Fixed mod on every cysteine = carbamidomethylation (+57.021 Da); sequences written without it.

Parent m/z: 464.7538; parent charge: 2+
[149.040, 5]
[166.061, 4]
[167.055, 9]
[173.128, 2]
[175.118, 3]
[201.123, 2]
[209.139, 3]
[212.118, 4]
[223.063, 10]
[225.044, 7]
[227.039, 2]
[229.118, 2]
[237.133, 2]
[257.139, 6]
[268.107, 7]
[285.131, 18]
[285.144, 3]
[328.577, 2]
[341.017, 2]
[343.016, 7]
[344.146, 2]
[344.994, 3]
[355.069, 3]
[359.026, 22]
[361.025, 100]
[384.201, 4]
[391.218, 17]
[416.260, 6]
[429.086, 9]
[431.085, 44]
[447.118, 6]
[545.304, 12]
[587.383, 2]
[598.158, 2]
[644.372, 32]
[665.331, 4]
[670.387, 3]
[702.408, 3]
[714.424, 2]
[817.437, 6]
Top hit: FHVELGAR
P(correct): 99%
Elemental formula: C42H65N13O11 | Measured neutral mass: 927.493 Da | Stretches of unproven order: L5-A7
Labelled peaks: 175.118 (y1) | 257.139 (a2) | 285.131 (b2) | 384.201 (b3) | 391.218 (y7^2) | 416.260 (y4) | 545.304 (y5) | 644.372 (y6) | 665.331 (b6-H2O)

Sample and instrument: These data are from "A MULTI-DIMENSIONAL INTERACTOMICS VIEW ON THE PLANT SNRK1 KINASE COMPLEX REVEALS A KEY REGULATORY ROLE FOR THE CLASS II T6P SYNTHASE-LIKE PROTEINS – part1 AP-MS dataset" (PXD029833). organism=Arabidopsis thaliana. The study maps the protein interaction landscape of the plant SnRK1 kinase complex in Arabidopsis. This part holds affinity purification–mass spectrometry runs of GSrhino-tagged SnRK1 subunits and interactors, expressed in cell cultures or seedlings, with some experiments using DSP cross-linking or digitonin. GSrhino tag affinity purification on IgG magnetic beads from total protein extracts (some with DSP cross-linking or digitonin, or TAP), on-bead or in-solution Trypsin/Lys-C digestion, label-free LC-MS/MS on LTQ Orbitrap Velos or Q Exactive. The protein sample was treated with trypsin for digestion.